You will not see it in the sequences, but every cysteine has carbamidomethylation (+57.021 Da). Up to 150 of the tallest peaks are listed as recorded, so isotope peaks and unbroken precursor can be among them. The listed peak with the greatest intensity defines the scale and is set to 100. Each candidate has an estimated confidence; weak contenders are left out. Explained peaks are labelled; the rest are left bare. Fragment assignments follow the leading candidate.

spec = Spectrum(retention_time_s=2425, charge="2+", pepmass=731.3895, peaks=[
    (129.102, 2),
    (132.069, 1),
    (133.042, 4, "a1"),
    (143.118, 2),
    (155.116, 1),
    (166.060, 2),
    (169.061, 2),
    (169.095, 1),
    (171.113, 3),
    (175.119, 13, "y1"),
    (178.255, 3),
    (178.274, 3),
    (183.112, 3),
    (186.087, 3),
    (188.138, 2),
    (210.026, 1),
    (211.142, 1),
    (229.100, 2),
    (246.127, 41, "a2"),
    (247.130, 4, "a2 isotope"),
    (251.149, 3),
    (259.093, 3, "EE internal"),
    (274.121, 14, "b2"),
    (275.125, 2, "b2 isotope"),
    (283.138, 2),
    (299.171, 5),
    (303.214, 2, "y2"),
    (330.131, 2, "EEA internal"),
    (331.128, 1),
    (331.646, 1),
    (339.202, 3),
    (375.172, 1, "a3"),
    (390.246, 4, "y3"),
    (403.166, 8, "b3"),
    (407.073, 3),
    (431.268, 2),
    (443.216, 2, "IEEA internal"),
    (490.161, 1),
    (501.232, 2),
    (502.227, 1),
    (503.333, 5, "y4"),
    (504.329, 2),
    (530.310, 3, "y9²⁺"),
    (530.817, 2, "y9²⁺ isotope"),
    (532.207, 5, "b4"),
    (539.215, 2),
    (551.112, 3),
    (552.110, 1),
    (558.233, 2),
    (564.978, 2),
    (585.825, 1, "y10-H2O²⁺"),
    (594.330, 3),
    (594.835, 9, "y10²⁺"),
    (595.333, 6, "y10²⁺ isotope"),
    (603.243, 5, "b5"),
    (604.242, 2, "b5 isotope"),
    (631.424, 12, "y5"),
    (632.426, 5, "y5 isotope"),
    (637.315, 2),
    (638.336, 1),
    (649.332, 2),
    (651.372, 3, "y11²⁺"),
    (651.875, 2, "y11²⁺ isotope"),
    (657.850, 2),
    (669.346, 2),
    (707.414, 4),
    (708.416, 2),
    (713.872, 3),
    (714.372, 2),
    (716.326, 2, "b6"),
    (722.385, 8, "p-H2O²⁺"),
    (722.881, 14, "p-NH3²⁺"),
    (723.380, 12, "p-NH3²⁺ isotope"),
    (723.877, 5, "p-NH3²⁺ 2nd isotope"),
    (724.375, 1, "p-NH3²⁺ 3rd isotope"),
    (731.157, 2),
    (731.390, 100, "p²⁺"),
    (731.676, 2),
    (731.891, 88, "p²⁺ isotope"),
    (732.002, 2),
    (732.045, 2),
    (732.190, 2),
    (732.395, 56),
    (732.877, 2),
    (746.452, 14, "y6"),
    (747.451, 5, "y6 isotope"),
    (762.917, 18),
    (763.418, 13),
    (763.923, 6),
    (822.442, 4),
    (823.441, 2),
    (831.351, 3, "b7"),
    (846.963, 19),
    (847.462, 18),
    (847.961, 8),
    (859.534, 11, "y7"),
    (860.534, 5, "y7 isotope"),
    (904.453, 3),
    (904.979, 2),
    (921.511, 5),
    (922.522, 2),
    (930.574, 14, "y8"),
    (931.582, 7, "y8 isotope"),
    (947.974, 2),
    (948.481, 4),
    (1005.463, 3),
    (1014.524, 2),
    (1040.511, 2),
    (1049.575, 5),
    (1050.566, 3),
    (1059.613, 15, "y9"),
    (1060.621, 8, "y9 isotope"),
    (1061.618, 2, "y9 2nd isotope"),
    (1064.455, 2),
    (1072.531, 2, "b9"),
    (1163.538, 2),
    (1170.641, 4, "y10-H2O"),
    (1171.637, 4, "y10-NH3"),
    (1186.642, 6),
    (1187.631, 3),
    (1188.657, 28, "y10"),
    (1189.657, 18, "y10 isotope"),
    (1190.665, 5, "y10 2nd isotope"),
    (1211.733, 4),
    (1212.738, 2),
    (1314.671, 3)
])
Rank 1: CIEEAIDKLSKR - 0.99
Molecular formula: C61H108N18O21S
Calculated mass: 1460.7657 Da
Share of listed intensity explained: 64%
Bond coverage: 11 of 11
Observed mass: 1460.764 Da

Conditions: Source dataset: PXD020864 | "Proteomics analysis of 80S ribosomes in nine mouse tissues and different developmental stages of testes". The sample derives from Mus musculus. 80S monosomes isolated; proteins extracted in urea buffer, trypsin digested, desalted on tC18 Sep-Pak; nanoLC (Easy-nLC 1200, PepMap C18 trap and 25 cm analytical column) coupled to Orbitrap Fusion Lumos. Conditions of this sample: material: liver; time: adult; extract: 80S ribosome (monosome) proteins. Enzymatic digestion was performed using trypsin. The fragmentation method was HCD, and the measurements were made on Orbitrap Fusion Lumos.